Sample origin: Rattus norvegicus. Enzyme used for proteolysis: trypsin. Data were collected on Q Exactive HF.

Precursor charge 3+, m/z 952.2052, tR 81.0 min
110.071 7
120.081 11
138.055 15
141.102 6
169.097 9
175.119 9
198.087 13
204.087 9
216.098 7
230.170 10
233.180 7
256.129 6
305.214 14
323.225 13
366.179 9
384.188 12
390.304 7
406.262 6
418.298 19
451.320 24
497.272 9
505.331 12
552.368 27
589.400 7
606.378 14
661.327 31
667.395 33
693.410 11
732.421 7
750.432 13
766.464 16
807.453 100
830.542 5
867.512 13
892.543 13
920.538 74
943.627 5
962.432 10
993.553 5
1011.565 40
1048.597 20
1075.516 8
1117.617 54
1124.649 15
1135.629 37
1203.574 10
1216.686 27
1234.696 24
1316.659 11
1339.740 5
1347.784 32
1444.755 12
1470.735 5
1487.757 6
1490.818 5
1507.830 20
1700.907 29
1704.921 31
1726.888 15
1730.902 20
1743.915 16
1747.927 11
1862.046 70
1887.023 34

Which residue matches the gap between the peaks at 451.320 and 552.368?
Difference 101.048, in line with threonine (T) (residue mass 101.048).

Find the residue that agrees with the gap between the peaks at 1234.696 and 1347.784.
It works out to 113.088, which fits leucine or isoleucine (L/I) (residue mass 113.084).

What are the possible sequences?
1. [+304.2071]-TVTSGGIQSVLPASQLGSTVDTK[+304.2071] 99%

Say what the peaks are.
b6 807.453
b7 920.538
b9-H2O 1117.617
y7 1011.565
b9 1135.629
y3 667.395
b11 1347.784
b10-H2O 1216.686
y2 552.368
y1 451.320
b10 1234.696
y12 1507.830
b8 1048.597
y4 766.464
y8 1124.649
intact tag 305.214
b3 606.378
b5 750.432
internal QS-H2O 198.087
y5 867.512
a7 892.543
internal PASQ 384.188
b2 505.331
b4 693.410
internal PA 169.097
internal PASQL 497.272
b5-H2O 732.421
internal QS 216.098
internal PAS 256.129
b1 406.262
internal PA-CO 141.102
y10 1339.740
y7-H2O 993.553

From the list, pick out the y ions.
y1, y2, y3, y4, y5, y7, y8, y10 and y12.

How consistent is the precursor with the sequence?
The mass error is -0.2 ppm, as the calculated m/z is 952.2054.

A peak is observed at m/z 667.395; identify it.
m/z 667.395 is labelled y3, which refers to the last 3 residues (DTK), charge 1+.

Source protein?
Rab11 family-interacting protein 5 (Rab11fip5, A0A0G2K1W1), residues 1225 to 1247.